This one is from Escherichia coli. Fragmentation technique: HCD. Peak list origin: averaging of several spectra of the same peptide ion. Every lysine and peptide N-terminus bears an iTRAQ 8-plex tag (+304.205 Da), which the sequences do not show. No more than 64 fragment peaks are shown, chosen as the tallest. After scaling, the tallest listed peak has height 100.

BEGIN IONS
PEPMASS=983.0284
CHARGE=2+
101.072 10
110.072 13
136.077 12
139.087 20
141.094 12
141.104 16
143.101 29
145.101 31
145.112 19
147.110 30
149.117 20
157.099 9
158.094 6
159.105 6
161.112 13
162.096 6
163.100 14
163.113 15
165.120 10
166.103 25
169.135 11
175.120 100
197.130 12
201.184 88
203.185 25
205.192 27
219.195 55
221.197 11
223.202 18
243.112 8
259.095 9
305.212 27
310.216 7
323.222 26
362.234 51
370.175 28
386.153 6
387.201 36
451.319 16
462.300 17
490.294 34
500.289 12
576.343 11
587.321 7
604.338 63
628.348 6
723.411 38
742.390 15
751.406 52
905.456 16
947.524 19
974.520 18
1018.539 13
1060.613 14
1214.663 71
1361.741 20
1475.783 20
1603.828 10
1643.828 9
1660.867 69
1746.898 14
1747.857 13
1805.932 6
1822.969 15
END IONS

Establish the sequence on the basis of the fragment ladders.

At charge 2+, a precursor m/z of 983.0284 gives a neutral mass of 1964.042 Da.

y ladder, read from the C-terminal end, beginning with water plus a proton (19.018):
y1 175.120: +156.102 = R
y3 387.201: +212.081 = perhaps D + P (order unknown)
y4 500.289: +113.088 = L/I
y5 628.348: +128.059 = Q
y6 742.390: +114.042 = N
y7 905.456: +163.066 = Y
y8 1018.539: +113.083 = L/I
y10 1214.663: +196.124 = perhaps P + V (order unknown)
y11 1361.741: +147.078 = F
y12 1475.783: +114.042 = N
y13 1603.828: +128.045 = Q
Delta mass, final y ion to intact peptide (MH+): 361.22 = G with the terminal +304.21

b ladder as read from the N-terminus, with a proton (1.007) as the base:
b1 362.234: +361.227 = G with the terminal +304.21
b2 490.294: +128.060 = Q
b3 604.338: +114.044 = N
b4 751.406: +147.068 = F
b6 947.524: +196.118 = perhaps P + V (order unknown)
b7 1060.613: +113.089 = L/I

What the steps support is GQNF[gap 196.118]LYNQL[gap 212.081]R; they leave the rest open. Read L as L or I.

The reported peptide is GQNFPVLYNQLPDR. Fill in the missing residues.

196.118 = PV (calculated 196.121)
212.081 = PD (calculated 212.080)
The peptide's calculated mass is 1964.042 Da.

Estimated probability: 99%
Peak labels: 101.07 -> Imm-Q, 136.08 -> Imm-Y, 158.09 -> y1-NH3, 169.14 -> int. PV-CO, 175.12 -> y1, 197.13 -> int. PV, 243.11 -> int. QN, 305.21 -> tag ion, 310.22 -> int. PVL, 362.23 -> b1, 370.18 -> y3-NH3, 387.20 -> y3, 462.30 -> a2, 490.29 -> b2, 500.29 -> y4, 576.34 -> a3, 587.32 -> b3-NH3, 604.34 -> b3, 628.35 -> y5, 723.41 -> a4, 742.39 -> y6, 751.41 -> b4, 905.46 -> y7, 947.52 -> b6, 974.52 -> prec-NH3++, 1018.54 -> y8, 1060.61 -> b7, 1214.66 -> y10, 1361.74 -> y11, 1475.78 -> y12, 1603.83 -> y13